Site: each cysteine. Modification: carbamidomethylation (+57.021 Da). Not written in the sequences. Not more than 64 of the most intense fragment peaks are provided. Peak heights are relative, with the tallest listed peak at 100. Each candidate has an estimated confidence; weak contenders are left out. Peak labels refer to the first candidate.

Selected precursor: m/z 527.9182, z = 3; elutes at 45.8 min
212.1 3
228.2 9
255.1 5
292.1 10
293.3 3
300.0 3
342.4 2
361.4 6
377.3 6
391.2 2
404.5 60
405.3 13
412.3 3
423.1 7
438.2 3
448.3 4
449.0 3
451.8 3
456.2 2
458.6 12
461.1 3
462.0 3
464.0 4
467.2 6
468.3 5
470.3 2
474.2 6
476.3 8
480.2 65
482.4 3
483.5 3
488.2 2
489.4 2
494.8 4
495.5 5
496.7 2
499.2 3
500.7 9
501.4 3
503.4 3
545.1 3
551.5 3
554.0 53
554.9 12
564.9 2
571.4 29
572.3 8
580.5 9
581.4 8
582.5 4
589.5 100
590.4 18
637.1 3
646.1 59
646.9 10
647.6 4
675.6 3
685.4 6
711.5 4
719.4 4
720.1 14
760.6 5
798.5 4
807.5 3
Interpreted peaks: [(292.1, "b3+"), (404.5, "y6++"), (476.3, "b5+"), (480.2, "y12+++"), (554.0, "y9++"), (580.5, "y10-H2O++"), (589.5, "y10++"), (646.1, "y11++"), (807.5, "y6+")]
Proposed peptide: GSM[Oxidation]IASPDPEKMFR - near certain
PTMs: oxidation on M3
Calculated mass: 1580.7327 Da
Precursor error: +0.0 ppm
Backbone bonds with an ion: 5 of 13
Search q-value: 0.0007
Precursor neutral mass: 1580.733 Da
Residues the ladder does not order: G1-S2, S6-D8, P9-R14

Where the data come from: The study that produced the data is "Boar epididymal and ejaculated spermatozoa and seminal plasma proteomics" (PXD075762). Biological source: Sus scrofa domesticus. Experimental condition: strain: Pietrain; material: ejaculated spermatozoa; health: mature fertile; fraction: gel band 3; extract: SDS extraction, SDS-PAGE in-gel tryptic digest. Enzyme used for proteolysis: trypsin. Data were collected with CID fragmentation on LTQ Orbitrap Velos. MS2 resolution: low (0.5 m/z tolerance).